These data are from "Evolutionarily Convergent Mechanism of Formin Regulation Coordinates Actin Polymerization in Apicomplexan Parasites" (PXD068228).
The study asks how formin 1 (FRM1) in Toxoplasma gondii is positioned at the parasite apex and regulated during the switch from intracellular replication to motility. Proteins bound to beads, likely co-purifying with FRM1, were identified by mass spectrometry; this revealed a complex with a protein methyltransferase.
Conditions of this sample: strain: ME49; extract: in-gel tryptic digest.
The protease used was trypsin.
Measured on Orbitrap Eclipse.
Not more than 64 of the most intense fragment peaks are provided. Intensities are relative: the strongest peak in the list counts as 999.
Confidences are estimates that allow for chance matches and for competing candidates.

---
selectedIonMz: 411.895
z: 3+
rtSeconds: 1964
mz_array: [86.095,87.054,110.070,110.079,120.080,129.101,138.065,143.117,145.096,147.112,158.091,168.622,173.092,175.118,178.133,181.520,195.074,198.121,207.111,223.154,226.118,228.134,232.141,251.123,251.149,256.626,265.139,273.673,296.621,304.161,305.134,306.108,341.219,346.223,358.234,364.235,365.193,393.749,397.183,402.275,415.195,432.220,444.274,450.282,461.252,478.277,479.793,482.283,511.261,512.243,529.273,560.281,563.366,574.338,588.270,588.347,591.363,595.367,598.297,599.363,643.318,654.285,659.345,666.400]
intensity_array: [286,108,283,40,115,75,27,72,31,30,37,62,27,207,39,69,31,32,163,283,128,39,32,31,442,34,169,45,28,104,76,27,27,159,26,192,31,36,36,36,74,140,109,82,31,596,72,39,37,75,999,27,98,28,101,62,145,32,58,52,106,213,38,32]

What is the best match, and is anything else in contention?
1. HLININPQER	firm

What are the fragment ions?
529.27	y4
478.28	b4
251.15	b2
86.10	L/I immonium
110.07	H immonium
223.15	a2
175.12	y1
364.24	b3
265.14	y4(2+)
346.22	b3-18
591.36	b5
432.22	y3
226.12	int(PQ)
87.05	N immonium
643.32	y5
304.16	y2
563.37	a5
450.28	a4
512.24	y4-17
415.20	y3-17
228.13	int(IN)
511.26	y4-18
158.09	y1-17
256.63	y4-17(2+)
198.12	int(PQ-28)
461.25	b4-17
574.34	b5-17
341.22	int(LIN)

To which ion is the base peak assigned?
m/z 529.273 represents y4, namely the last 4 residues (PQER), charge 1+.